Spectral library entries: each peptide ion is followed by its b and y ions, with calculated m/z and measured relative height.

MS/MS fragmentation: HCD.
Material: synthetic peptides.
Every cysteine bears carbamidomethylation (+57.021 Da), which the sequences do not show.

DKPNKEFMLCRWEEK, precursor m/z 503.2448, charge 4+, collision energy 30
147.11 19 y1
244.13 11 b2
276.16 9 y2
356.68 6 b6++
430.22 3 b7++
454.21 5 y6++
510.75 14 y7++
519.25 2 y11+++
552.28 2 b9++
557.27 3 y12+++
576.27 14 y8++
578.94 4 b13+++
583.32 4 b5
589.62 100 y13+++
621.96 2 b14+++
649.80 29 y9++
714.33 18 y10++
778.37 10 y11++
835.39 8 y12++
907.41 2 y6

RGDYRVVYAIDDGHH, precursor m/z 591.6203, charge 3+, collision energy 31
156.08 100 y1
293.14 3 y2
324.66 4 b5++
329.16 33 b3
350.16 10 y3
374.20 4 b6++
464.20 3 y8++
465.18 9 y4
580.21 5 y5
597.32 3 b10++
654.84 27 b11++
693.30 13 y6
712.35 42 b12++
722.85 21 y12++
740.86 20 b13++
764.33 18 y7
809.39 81 b14++
927.40 15 y8
1026.46 3 y9

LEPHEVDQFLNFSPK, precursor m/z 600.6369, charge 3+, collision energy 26
147.11 2 y1
243.13 37 b2
244.17 23 y2
303.65 1 b5++
331.20 6 y3
353.20 6 y6++
410.70 5 b7++
426.73 8 y7++
474.72 10 b8++
477.25 2 b4
478.27 9 y4
490.76 2 y8++
548.26 8 b9++
592.31 39 y5
604.80 2 b10++
606.29 4 b5
661.82 3 b11++
662.33 2 y11++
705.39 55 y6
730.86 9 y12++
735.36 2 b12++
778.87 2 b13++
779.39 100 y13++
820.38 10 b7
843.91 4 y14++
852.46 31 y7
948.44 23 b8
980.52 4 y8
1095.51 16 b9
1194.62 3 y10
1323.66 5 y11

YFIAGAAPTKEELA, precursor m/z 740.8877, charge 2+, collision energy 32
203.14 10 y2
311.14 100 b2
424.22 20 b3
495.26 4 b4
552.28 2 b5
575.30 2 b11++
589.32 9 y5
623.32 3 b6
690.37 2 y6
694.36 4 b7
787.42 36 y7
858.46 15 y8
929.49 3 y9
986.52 17 y10
1057.55 21 y11
1149.59 3 b11
1170.64 6 y12
1278.64 13 b12

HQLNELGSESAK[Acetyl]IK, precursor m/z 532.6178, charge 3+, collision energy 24
147.11 8 y1
260.20 3 y2
266.12 3 b2
311.65 15 b5++
368.19 9 b6++
396.70 13 b7++
402.73 10 y7++
430.30 8 y3
440.22 3 b8++
487.78 4 y9++
493.25 10 b4
501.34 11 y4
504.74 2 b9++
588.37 45 y5
622.29 100 b5
735.38 21 b6
792.40 20 b7
804.45 19 y7
861.47 80 y8
879.43 3 b8
974.55 3 y9

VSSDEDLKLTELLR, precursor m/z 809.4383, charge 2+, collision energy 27
175.12 12 y1
187.11 6 b2
288.20 4 y2
389.17 7 b4
401.29 10 y3
493.32 2 y8++
518.21 6 b5
530.33 8 y4
550.84 2 y9++
615.36 16 y10++
631.38 100 y5
633.24 19 b6
672.87 13 y11++
716.39 47 y12++
744.46 47 y6
746.32 10 b7
759.90 58 y13++
872.56 38 y7
874.42 6 b8
985.64 26 y8
987.50 12 b9
1088.55 4 b10
1100.67 20 y9
1217.59 2 b11
1229.71 7 y10
1344.74 4 y11
1431.77 5 y12
1443.76 2 b13

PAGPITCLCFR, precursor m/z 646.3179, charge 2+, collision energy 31
169.10 37 b2
175.12 8 y1
226.12 36 b3
322.19 6 y2
323.17 2 b4
428.69 1 y6++
436.26 9 b5
482.22 14 y3
533.76 26 y8++
537.30 1 b6
562.27 20 y9++
595.30 11 y4
597.79 3 y10++
697.33 2 b7
755.33 39 y5
856.38 100 y6
969.46 20 y7
970.45 8 b9
1066.52 37 y8
1123.54 86 y9
1194.58 46 y10

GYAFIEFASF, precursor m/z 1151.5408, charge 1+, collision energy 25
166.09 3 y1
221.09 6 b2
253.12 14 y2
292.13 52 b3
324.16 9 y3
439.20 94 b4
471.22 15 y4
552.28 58 b5
600.27 25 y5
681.32 98 b6
713.35 15 y6
828.39 86 b7
860.42 10 y7
899.43 100 b8
931.46 3 y8
986.46 54 b9

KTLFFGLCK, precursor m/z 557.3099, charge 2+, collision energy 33
147.11 22 y1
230.15 14 b2
307.14 98 y2
343.23 6 b3
420.23 21 y3
477.25 59 y4
490.30 6 b4
624.32 79 y5
637.37 6 b5
694.39 11 b6
771.39 83 y6
807.48 16 b7
884.47 92 y7
967.51 16 b8
985.52 100 y8

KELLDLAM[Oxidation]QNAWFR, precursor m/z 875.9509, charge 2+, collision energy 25
175.12 39 y1
258.14 18 b2
322.19 46 y2
371.23 50 b3
484.31 61 b4
508.27 43 y3
579.30 21 y4
599.34 100 b5
693.35 29 y5
712.42 50 b6
747.38 21 y12++
783.46 39 b7
811.90 25 y13++
821.41 32 y6
930.50 21 b8
968.44 64 y7
1039.48 93 y8
1152.56 61 y9
1172.60 7 b10
1243.64 14 b11
1267.59 61 y10
1380.67 18 y11
1493.76 11 y12

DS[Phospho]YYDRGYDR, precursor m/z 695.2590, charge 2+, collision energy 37
175.12 100 y1
290.15 7 y2
333.67 86 y5++
391.18 5 y6++
453.21 5 y3
472.71 9 y7++
510.23 42 y4
554.25 12 y8++